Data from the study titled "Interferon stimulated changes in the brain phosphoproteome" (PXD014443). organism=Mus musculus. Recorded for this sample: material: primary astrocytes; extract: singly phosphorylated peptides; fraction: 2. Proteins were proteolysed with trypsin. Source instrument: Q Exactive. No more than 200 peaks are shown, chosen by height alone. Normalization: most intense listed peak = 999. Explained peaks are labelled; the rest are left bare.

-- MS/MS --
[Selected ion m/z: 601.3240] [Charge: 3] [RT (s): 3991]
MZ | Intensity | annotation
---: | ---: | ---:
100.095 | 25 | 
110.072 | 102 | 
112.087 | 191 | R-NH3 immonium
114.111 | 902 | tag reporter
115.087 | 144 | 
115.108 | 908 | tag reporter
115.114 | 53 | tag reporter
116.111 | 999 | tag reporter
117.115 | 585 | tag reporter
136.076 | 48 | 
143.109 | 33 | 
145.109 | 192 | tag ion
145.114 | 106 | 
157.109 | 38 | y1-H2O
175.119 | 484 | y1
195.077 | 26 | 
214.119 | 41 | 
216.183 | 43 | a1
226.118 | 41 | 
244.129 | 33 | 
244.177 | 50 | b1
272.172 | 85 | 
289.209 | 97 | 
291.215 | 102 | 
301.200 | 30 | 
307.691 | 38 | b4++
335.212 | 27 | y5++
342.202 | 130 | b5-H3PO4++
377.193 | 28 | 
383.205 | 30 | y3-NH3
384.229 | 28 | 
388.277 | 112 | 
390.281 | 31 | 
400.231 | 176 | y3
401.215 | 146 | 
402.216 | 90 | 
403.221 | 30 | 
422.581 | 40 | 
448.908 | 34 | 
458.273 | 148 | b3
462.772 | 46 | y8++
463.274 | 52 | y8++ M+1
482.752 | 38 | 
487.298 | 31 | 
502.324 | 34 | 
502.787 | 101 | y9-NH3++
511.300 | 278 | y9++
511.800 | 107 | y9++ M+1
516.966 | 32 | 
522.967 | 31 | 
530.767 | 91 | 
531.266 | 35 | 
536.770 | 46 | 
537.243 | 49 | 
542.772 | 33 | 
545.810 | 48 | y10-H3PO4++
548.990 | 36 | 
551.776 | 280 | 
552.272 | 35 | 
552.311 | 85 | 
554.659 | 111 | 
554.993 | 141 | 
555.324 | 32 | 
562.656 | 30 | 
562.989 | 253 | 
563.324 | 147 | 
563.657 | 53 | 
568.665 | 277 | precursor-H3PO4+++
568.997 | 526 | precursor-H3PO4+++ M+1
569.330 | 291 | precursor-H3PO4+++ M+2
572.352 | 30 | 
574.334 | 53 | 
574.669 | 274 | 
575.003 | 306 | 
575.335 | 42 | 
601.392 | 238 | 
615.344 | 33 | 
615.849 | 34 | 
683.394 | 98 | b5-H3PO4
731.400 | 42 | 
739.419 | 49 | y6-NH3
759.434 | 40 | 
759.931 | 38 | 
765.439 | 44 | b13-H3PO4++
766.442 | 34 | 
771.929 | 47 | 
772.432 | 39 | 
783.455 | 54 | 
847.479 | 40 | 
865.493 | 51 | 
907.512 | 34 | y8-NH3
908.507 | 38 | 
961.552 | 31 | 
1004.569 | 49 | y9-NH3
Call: [+144.1021]-VVDRS[+79.9663]PPASLRPQR
Estimated confidence: 99%
Precursor mass error: +1.1 ppm
Bonds covered: 8 of 13
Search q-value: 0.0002
Species: Mus musculus